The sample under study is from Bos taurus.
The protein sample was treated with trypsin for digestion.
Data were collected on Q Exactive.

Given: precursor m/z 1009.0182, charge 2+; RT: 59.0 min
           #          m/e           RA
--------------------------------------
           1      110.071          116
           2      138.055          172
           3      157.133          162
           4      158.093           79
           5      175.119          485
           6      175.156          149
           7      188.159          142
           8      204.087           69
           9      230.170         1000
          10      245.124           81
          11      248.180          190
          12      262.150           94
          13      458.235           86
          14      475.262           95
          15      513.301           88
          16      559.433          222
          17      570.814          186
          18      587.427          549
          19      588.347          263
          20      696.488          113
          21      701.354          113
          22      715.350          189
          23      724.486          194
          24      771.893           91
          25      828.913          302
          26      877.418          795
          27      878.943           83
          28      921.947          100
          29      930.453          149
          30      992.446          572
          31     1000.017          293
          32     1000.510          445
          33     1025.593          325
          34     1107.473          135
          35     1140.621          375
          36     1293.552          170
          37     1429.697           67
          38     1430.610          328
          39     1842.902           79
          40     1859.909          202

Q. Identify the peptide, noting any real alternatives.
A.
  (+229.16)-K(+229.16)HWDDC(+57.02)ELNVSR (99%)

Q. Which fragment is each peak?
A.
ion	m/z
immonium H	110.07
y1-NH3	158.09
y1	175.12
tag ion	230.17
y2-NH3	245.12
y2	262.15
y4-NH3	458.24
y4	475.26
a1	559.43
b1	587.43
y5	588.35
a2	696.49
b7++	715.35
b2	724.49
b8++	771.89
b9++	828.91
y7	877.42
y8	992.45
precursor-H2O++	1000.02
precursor-NH3++	1000.51
b4	1025.59
y9	1107.47
b5	1140.62
y10	1293.55
b7	1429.70
y11	1430.61

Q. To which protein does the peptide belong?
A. Histidine-rich glycoprotein (BTHRG, Q9BGU1), residues 87 to 98 (other genes whose proteins hold it: 2).

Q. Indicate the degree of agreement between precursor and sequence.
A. Calculated m/z: 1009.0199; error: -1.7 ppm.

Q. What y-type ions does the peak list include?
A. y1, y2, y4, y5, y7, y8, y9, y10 and y11.

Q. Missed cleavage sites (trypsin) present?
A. 1 missed: after K1.